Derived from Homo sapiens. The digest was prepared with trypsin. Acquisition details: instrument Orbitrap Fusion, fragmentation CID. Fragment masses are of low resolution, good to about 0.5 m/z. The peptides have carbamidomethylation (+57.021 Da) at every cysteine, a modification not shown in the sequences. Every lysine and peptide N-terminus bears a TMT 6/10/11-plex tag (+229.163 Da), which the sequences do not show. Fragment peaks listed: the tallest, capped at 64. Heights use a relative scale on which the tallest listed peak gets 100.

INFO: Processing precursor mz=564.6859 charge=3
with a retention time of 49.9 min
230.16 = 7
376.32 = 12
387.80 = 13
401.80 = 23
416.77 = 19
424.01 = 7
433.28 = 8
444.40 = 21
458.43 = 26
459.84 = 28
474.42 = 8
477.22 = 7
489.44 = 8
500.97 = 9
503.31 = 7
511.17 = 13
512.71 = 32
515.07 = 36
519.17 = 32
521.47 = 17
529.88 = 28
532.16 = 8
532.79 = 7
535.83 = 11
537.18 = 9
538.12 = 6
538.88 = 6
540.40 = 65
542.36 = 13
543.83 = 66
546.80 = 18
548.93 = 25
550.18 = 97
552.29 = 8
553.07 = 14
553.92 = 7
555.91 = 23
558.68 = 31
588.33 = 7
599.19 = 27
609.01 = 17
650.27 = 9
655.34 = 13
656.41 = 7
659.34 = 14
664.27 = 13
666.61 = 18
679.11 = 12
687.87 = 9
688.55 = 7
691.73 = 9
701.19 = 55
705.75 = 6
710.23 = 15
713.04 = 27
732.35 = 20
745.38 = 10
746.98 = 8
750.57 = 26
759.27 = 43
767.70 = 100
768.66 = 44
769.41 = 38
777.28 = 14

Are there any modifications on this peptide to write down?
No modification to report.

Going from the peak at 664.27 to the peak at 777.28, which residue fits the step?
Between the peaks lies a gap of 113.01, matching leucine or isoleucine (L/I), for which the residue mass is 113.08.

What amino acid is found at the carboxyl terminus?
Arginine (R)

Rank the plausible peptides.
SKQILSTTTVR
Chance of being right: 99%

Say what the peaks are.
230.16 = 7 unknown
376.32 = 12 unknown
387.80 = 13 unknown
401.80 = 23 b_3 2+
416.77 = 19 unknown
424.01 = 7 unknown
433.28 = 8 unknown
444.40 = 21 unknown
458.43 = 26 unknown
459.84 = 28 unknown
474.42 = 8 unknown
477.22 = 7 unknown
489.44 = 8 unknown
500.97 = 9 unknown
503.31 = 7 unknown
511.17 = 13 unknown
512.71 = 32 unknown
515.07 = 36 b_5 2+
519.17 = 32 unknown
521.47 = 17 unknown
529.88 = 28 unknown
532.16 = 8 unknown
532.79 = 7 unknown
535.83 = 11 unknown
537.18 = 9 unknown
538.12 = 6 unknown
538.88 = 6 unknown
540.40 = 65 unknown
542.36 = 13 unknown
543.83 = 66 unknown
546.80 = 18 unknown
548.93 = 25 unknown
550.18 = 97 unknown
552.29 = 8 unknown
553.07 = 14 unknown
553.92 = 7 unknown
555.91 = 23 unknown
558.68 = 31 unknown
588.33 = 7 unknown
599.19 = 27 unknown
609.01 = 17 b_7 2+
650.27 = 9 unknown
655.34 = 13 unknown
656.41 = 7 unknown
659.34 = 14 b_8 2+
664.27 = 13 y_6
666.61 = 18 unknown
679.11 = 12 unknown
687.87 = 9 unknown
688.55 = 7 y_10 2+
691.73 = 9 unknown
701.19 = 55 unknown
705.75 = 6 unknown
710.23 = 15 b_9 2+
713.04 = 27 unknown
732.35 = 20 unknown
745.38 = 10 unknown
746.98 = 8 unknown
750.57 = 26 unknown
759.27 = 43 b_10 2+
767.70 = 100 unknown
768.66 = 44 unknown
769.41 = 38 unknown
777.28 = 14 y_7

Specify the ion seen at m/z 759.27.
The identity of the m/z 759.27 peak is b_10 2+: the first 10 residues (SKQILSTTTV), charge 2+.

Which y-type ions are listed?
y6, y7 and y10.